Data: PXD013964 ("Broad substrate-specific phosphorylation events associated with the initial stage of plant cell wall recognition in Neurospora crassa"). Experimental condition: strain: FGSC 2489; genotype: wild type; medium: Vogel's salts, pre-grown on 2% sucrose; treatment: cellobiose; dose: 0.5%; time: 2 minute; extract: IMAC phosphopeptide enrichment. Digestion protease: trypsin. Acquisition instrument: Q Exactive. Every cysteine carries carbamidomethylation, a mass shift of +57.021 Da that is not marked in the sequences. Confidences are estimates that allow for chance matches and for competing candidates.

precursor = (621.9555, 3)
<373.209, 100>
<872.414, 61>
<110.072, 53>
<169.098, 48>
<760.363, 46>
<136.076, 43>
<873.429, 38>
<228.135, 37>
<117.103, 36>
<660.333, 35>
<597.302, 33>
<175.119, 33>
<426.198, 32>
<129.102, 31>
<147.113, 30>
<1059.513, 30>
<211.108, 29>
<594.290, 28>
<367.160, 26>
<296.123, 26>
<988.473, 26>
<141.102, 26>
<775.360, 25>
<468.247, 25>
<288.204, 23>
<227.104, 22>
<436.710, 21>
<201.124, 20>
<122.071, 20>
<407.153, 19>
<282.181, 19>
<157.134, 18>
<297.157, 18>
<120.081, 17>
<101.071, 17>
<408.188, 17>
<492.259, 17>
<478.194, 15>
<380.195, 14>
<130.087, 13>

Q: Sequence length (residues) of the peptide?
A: It contains 16 residues.

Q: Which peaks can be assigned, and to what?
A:
y1 +K: 147.113
y3 +PE: 373.209
y5 +SH: 597.302
y6 +Y: 760.363
y8 +DL: 988.473
y9 +A: 1059.513
b2 +VQ: 228.135
y1-H2O: 129.102
y1-NH3: 130.087
y4-H2O: 492.259
b2-NH3: 211.108
b3-H3PO4: 297.157
b4-H3PO4: 426.198
b6-H3PO4: 594.290
internal-PA-CO: 141.102
internal-PA: 169.098
internal-EP: 227.104
internal-PAL: 282.181
internal-PALAD: 468.247
immonium Q: 101.071
immonium H: 110.072
immonium Y: 136.076

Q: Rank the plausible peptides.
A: VQS(ph)EPALADLYSHPEK (99%)

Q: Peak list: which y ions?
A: y1, y3, y5, y6, y8 and y9.

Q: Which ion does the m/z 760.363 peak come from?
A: Assignment for m/z 760.363: y6, i.e. the last 6 residues (YSHPEK), charge 1+.